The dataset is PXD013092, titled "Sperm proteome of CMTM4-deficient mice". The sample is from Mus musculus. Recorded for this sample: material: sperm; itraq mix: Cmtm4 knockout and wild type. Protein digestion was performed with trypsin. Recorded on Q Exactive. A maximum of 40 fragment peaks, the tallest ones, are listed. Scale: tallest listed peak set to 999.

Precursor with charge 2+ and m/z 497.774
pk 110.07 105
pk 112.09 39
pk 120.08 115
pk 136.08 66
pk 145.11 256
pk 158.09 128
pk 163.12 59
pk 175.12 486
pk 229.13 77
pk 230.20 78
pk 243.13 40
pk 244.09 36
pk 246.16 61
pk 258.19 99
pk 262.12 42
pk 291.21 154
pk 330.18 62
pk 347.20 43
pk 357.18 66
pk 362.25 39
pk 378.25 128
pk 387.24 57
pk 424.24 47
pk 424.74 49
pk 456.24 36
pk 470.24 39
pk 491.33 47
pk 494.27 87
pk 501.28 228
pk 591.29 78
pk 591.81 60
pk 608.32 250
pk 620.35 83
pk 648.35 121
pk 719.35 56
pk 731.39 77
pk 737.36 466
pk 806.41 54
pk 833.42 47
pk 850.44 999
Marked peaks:
175.12,y1 +R
246.16,y2 +A
347.20,y3 +T
494.27,y4 +F
608.32,y5 +N
737.36,y6 +E
258.19,b1 +(+144.10)-L
387.24,b2 +E
501.28,b3 +N
648.35,b4 +F
158.09,y1-NH3
229.13,y2-NH3
330.18,y3-NH3
591.29,y5-NH3
719.35,y6-H2O
731.39,b5-H2O
230.20,a1
620.35,a4
244.09,internal-EN
262.12,internal-NF
112.09,R-NH3 immonium
120.08,F immonium
145.11,intact tag
Top candidate: (+144.10)-LENFTAR, confident, 99%
Mods: an iTRAQ 4-plex tag on the N-terminus; Explained intensity: 60%; Bonds covered: 6 of 6; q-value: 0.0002